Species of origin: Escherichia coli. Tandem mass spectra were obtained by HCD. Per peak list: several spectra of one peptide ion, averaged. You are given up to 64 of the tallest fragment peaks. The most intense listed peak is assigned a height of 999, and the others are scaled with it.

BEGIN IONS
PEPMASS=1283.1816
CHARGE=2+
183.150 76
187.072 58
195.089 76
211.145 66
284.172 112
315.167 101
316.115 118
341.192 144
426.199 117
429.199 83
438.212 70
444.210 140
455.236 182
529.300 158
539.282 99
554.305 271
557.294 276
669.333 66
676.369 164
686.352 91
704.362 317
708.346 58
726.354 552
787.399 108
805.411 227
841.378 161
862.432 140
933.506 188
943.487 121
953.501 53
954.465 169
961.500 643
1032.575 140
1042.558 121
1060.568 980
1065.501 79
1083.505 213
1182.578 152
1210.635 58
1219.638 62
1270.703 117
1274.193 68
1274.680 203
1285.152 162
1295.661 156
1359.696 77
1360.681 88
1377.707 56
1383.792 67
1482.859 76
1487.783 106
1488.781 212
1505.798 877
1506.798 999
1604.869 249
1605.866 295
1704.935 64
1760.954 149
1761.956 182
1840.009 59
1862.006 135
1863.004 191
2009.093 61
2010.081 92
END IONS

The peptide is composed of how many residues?
The peptide has 24 residues.

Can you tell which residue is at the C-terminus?
K (lysine).

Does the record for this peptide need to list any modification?
No.

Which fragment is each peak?
284.17 is y2 +HK, 341.19 is y3 +G, 455.24 is y4 +N, 554.31 is y5 +V, 669.33 is y6 +D, 726.35 is y7 +G, 841.38 is y8 +D, 954.47 is y9 +L, 1083.51 is y10 +E, 1182.58 is y11 +V, 1295.66 is y12 +L, 1505.80 is y14 +PI, 1604.87 is y15 +V, 1760.95 is y17 +GV, 1862.01 is y18 +T, 315.17 is b3 +KGE, 444.21 is b4 +E, 557.29 is b5 +L, 704.36 is b6 +F, 805.41 is b7 +T, 862.43 is b8 +G, 961.50 is b9 +V, 1060.57 is b10 +V, 1270.70 is b12 +PI, 1383.79 is b13 +L, 1482.86 is b14 +V, 1840.01 is b17 +ELD, 438.21 is y4-NH3, 708.35 is y7-H2O, 1065.50 is y10-H2O, 1487.78 is y14-H2O, 1488.78 is y14-NH3, 426.20 is b4-H2O, 539.28 is b5-H2O, 686.35 is b6-H2O, 787.40 is b7-H2O, 943.49 is b9-H2O, 1042.56 is b10-H2O, 529.30 is a5, 676.37 is a6, 933.51 is a9, 1032.58 is a10, 1274.68 is precursor-NH3(2+), 183.15 is PI-CO internal, 187.07 is GE internal, 195.09 is GH internal, 211.15 is PI internal, 316.12 is GEE internal, 429.20 is GEEL internal, 1506.80 is y14 iso1, 1605.87 is y15 iso1, 1761.96 is y17 iso1, 1863.00 is y18 iso1

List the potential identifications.
KGEELFTGVVPILVELDGDVNGHK
Confidence: 99%